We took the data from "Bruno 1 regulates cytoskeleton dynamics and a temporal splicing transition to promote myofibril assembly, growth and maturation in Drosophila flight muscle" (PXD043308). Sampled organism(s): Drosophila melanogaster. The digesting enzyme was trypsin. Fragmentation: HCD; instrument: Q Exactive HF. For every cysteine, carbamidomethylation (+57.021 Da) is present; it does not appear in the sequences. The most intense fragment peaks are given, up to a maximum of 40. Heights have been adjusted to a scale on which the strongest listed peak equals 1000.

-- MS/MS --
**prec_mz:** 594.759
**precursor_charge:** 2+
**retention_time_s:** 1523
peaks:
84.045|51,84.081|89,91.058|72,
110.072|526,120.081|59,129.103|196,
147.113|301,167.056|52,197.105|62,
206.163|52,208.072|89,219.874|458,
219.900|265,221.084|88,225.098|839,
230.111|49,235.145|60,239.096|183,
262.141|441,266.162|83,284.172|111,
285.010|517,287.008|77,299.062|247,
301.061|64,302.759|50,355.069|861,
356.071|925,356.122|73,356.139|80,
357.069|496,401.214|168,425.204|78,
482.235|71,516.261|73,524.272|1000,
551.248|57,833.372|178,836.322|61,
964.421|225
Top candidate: SHMGEDTFHK, probability 0.99
Modified residues: none; Molecular formula: C50H73N15O17S; Intensity explained: 30%; Source protein: CAAX prenyl protease (ste24a, Q7K172); Taxon: Drosophila melanogaster; Residues the ladder does not order: G4-F8
Fragment annotation: E-18 immonium at 84.045; K-17 immonium at 84.081; H immonium at 110.072; F immonium at 120.081; y1-18 at 129.103; y1 at 147.113; a2 at 197.105; b2 at 225.098; y2-18 at 266.162; y2 at 284.172; b3 at 356.139; y9^2 at 551.248; y7 at 833.372; y8 at 964.421